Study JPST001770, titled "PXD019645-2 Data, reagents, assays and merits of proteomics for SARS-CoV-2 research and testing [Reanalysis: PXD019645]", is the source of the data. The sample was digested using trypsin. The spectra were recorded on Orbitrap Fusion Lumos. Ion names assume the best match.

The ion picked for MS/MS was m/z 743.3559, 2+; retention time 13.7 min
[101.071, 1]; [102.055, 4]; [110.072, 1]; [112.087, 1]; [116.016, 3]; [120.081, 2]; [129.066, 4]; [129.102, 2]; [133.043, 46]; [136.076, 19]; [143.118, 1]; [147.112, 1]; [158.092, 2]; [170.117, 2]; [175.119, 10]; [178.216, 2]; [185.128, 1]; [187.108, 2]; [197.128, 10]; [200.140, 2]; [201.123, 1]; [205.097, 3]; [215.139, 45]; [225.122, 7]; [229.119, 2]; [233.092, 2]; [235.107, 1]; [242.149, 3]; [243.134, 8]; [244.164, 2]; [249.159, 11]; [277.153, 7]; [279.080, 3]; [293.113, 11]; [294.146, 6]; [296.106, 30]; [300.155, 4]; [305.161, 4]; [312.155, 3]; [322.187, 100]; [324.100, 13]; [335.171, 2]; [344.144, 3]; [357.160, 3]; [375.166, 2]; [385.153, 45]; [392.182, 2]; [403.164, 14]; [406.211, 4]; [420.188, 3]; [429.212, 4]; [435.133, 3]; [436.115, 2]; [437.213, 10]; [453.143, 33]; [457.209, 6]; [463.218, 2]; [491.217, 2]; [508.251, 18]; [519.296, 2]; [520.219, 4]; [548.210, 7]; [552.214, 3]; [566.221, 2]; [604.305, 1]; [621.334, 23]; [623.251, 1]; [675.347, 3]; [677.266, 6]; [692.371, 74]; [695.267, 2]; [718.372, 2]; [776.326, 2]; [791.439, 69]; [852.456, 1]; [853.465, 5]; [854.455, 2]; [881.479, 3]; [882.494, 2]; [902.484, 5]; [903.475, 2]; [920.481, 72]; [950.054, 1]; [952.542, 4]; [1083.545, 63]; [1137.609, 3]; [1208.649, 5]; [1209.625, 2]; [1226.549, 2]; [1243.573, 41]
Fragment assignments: 102.055 a1 | 112.087 immonium R-NH3 | 120.081 immonium F | 133.043 immonium C(cam) | 136.076 immonium Y | 158.092 y1-NH3 | 175.119 y1 | 185.128 int(AL) | 201.123 int(EV-CO) | 215.139 a2 | 225.122 b2-H2O | 229.119 int(EV) | 243.134 b2 | 293.113 int(YE) | 296.106 int(C[+57.0215]Y-CO) | 300.155 int(EVA) | 305.161 y2-NH3 | 322.187 y2 | 324.100 int(C[+57.0215]Y) | 375.166 a3 | 385.153 b3-H2O | 392.182 int(YEV) | 403.164 b3 | 420.188 y3-NH3 | 435.133 int(C[+57.0215]YE-H2O) | 437.213 y3 | 453.143 int(C[+57.0215]YE) | 463.218 int(YEVA) | 508.251 y4 | 548.210 b4-H2O | 552.214 int(C[+57.0215]YEV) | 566.221 b4 | 604.305 y5-NH3 | 621.334 y5 | 675.347 y6-NH3 | 692.371 y6 | 695.267 b5 | 776.326 b6-H2O | 791.439 y7 | 920.481 y8 | 1083.545 y9 | 1226.549 y10-NH3 | 1243.573 y10
Match: EIC[+57.0215]YEVALADFR
How sure: high
Modifications: carbamidomethylation on C3
Formula: C66H100N16O21S
Theoretical neutral mass: 1484.6970 Da
Intensity explained: 85%
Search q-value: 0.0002
Neutral mass: 1484.697 Da
Order taken from the database: E1-I2